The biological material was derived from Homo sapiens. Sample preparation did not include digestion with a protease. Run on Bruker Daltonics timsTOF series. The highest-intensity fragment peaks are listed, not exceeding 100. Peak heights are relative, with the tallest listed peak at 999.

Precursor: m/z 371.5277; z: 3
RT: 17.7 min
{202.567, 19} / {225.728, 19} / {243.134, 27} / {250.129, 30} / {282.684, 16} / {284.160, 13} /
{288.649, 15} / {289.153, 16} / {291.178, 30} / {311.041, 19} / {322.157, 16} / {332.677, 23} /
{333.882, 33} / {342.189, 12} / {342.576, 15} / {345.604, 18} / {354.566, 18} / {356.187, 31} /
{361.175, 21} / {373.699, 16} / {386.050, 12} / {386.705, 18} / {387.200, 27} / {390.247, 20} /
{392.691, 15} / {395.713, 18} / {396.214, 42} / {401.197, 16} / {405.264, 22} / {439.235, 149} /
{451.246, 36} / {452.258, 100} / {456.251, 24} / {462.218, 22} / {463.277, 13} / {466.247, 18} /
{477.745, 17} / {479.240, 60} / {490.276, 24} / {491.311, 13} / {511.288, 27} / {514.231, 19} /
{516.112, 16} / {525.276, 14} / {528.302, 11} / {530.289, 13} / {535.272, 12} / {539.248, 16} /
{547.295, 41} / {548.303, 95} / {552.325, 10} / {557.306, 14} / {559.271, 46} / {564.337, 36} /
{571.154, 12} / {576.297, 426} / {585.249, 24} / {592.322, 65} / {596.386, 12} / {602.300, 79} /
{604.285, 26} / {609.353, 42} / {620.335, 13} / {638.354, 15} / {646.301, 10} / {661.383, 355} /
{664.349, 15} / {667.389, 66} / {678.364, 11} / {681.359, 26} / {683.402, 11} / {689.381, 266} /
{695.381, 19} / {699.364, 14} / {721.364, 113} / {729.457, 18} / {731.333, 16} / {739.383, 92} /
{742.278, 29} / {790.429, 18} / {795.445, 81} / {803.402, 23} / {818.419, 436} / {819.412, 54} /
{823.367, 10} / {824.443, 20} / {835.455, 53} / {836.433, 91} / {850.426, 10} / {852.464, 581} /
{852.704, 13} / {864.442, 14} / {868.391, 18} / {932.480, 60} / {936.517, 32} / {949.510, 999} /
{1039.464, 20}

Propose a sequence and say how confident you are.
YPGQRHLEL (0.95)

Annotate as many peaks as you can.
243.134 is y(2)-H2O, 342.189 is int GQR, 361.175 is b(6)-H2O++, 439.235 is int PGQR, 466.247 is y(8)-H2O++, 479.240 is int GQRH, 511.288 is y(4), 576.297 is int PGQRH, 602.300 is b(5), 667.389 is y(5), 689.381 is int PGQRHL, 721.364 is b(6)-H2O, 739.383 is b(6), 795.445 is y(6), 824.443 is a(7), 835.455 is y(7)-NH3, 852.464 is b(7), 932.480 is y(8)-NH3, 949.510 is y(8)

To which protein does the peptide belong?
Lysosomal alpha-mannosidase (MAN2B1, O00754), residues 704 to 712.

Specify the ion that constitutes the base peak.
m/z 949.510, ion y(8), the last 8 residues (PGQRHLEL), charge 1+.

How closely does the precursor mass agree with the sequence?
We calculate m/z 371.5331, so the error is -14.5 ppm.

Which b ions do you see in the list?
b5, b6 and b7.